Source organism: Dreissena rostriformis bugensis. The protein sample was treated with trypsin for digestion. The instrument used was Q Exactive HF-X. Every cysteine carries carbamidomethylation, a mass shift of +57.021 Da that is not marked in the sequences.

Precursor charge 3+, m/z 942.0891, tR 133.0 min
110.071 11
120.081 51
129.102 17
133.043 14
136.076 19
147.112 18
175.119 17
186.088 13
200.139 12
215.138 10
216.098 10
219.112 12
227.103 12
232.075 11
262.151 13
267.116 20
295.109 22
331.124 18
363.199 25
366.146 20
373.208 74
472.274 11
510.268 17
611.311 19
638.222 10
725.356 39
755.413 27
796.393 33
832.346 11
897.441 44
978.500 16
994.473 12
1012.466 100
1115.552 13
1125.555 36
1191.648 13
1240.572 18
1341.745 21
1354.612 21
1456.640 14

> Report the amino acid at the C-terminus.
Arginine (R).

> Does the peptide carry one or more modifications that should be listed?
Yes, the peptide carries deamidation on N18.

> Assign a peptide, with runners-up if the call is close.
ANDTNYGLAAACFTNDLN[+0.9840]TANTFTSR
Match confidence: 0.99

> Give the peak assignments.
1012.466 y9, 120.081 F immonium, 897.441 y8, 725.356 y6, 1125.555 y10, 796.393 y7, 363.199 y3, 1354.612 y12, 136.076 Y immonium, 611.311 y5, 1240.572 y11, 331.124 int. NDT, 175.119 y1, 510.268 y4, 133.043 C(cam) immonium, 186.088 b2, 262.151 y2, 994.473 y9-H2O, 832.346 b8-NH3, 232.075 int. AC, 216.098 int. TN